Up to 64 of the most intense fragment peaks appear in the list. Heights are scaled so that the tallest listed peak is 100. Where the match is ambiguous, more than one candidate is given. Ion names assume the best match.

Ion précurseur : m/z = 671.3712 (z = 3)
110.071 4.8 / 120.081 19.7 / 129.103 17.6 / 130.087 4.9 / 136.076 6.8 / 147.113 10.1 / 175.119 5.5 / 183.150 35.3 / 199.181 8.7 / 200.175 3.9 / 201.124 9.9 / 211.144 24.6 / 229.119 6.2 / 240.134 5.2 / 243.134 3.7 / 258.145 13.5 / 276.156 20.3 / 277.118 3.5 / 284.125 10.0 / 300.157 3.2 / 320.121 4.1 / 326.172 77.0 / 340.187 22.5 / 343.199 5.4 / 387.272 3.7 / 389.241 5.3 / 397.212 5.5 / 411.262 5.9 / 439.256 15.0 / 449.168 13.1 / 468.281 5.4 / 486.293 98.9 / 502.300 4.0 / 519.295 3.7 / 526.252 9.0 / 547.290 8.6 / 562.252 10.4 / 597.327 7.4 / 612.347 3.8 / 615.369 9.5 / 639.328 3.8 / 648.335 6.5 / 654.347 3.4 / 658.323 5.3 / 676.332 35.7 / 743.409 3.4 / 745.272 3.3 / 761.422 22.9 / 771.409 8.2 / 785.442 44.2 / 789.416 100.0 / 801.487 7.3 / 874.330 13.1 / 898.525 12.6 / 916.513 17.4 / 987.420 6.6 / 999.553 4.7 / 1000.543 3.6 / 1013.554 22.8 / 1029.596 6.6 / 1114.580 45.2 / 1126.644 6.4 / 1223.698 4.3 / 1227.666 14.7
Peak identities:
147.113,y1+ +K
276.156,y2+ +E
389.241,y3+ +L
486.293,y4+ +P
785.442,y7+ +IGE
898.525,y8+ +L
1013.554,y9+ +D
1126.644,y10+ +L
1223.698,y11+ +P
612.347,y11++
343.199,b3+ +KVD
547.290,b5+ +GF
676.332,b6+ +E
789.416,b7+ +I
999.553,b9+ +PL
1114.580,b10+ +D
1227.666,b11+ +L
129.103,y1-H2O+
130.087,y1-NH3+
258.145,y2-H2O+
468.281,y4-H2O+
597.327,y5-H2O+
654.347,y6-H2O+
211.144,b2-NH3+
326.172,b3-NH3+
658.323,b6-H2O+
771.409,b7-H2O+
200.175,a2+
519.295,a5+
648.335,a6+
761.422,a7+
201.124,int(LD-CO)
229.119,int(LD)
243.134,int(EI)
277.118,int(FE)
284.125,int(GEP)
300.157,int(IGE)
340.187,int(EIP)
397.212,int(IGEP)
439.256,int(IPLD)
449.168,int(DGFE)
120.081,F immonium
Sequence: KVDGFEIPLDLIGEPLEK 99%
PTMs: none
Elemental formula: C93H150N20O29
Calculated monoisotopic mass: 2011.0878 Da
Precursor error: +2.0 ppm
Explained intensity: 81%
Cleavages seen: 12 of 17
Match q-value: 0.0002
Observed mass: 2011.092 Da

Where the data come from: enzyme=trypsin. Ion dissociation was performed by HCD.